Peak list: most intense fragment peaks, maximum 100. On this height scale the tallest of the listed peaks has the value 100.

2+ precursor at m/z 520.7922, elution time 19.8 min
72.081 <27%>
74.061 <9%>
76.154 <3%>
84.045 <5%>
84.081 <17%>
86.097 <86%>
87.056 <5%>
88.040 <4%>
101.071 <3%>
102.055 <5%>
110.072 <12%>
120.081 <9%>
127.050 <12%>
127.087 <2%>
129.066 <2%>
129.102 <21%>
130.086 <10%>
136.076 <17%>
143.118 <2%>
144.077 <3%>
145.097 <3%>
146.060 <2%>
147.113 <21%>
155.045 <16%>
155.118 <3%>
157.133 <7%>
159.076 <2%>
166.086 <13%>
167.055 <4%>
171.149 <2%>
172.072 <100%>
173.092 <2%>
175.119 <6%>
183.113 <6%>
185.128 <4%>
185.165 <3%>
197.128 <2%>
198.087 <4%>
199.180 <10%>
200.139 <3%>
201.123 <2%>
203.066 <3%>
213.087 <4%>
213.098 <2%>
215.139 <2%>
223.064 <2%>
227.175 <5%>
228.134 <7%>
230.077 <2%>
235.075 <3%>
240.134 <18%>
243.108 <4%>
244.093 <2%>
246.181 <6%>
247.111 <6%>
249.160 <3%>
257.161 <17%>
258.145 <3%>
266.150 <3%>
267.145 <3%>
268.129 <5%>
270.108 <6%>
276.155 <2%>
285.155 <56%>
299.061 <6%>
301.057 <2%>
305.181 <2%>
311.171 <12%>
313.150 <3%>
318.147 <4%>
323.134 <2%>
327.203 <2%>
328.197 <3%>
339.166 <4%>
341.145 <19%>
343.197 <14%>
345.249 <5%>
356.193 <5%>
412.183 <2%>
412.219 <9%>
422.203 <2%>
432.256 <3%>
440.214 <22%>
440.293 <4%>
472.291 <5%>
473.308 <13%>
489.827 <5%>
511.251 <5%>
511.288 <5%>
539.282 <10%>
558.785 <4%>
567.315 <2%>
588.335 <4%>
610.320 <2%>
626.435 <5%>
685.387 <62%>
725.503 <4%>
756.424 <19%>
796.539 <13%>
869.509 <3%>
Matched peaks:
72.081	imm V
84.081	imm K-NH3
86.097	imm L/I
87.056	imm N
88.040	imm D
101.071	internal GA-CO
129.066	internal GA
129.102	y1-H2O
130.086	y1-NH3
144.077	a2
147.113	y1
155.045	b2-NH3
157.133	internal LA-CO
172.072	b2
185.128	internal LA
200.139	internal NL-CO
213.087	internal PD
228.134	internal NL
244.093	internal DGA
246.181	y2
257.161	a3
267.145	b3-H2O
268.129	b3-NH3
270.108	internal PDG
285.155	b3
327.203	internal GAVV
328.197	a4
339.166	b4-NH3
341.145	internal APDG
343.197	y7++
345.249	y3
356.193	b4
440.214	internal PDGAV
473.308	y5
539.282	internal PDGAVV
588.335	y6
685.387	y7
756.424	y8
869.509	y9
Proposed peptide: GNLAPDGAVVK [0.99]
Molecular formula: C45H77N13O15
Monoisotopic mass: 1039.5662 Da
Mass error: +3.5 ppm
Matched intensity: 68%
Protein match: Dihydroxy-acid dehydratase (ilvD, A3DIY3)
Position in protein: 378-388
Precursor neutral mass: 1039.570 Da
Order not fixed by the main ion series: G1-N2, G7-A8

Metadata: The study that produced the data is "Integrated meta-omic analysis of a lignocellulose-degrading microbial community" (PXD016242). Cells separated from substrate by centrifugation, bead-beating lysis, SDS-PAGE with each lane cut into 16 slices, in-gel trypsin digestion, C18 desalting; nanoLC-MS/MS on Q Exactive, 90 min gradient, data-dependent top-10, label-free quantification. Experimental condition: organism: SEM1b microbial consortium (Ruminiclostridium thermocellum, Coprothermobacter proteolyticus, Methanothermobacter thermautotrophicus and others); material: cells from culture; medium: spruce cellulose medium; time: 23 h. Proteolytic enzyme: trypsin. MS/MS on Q Exactive, fragmentation by HCD.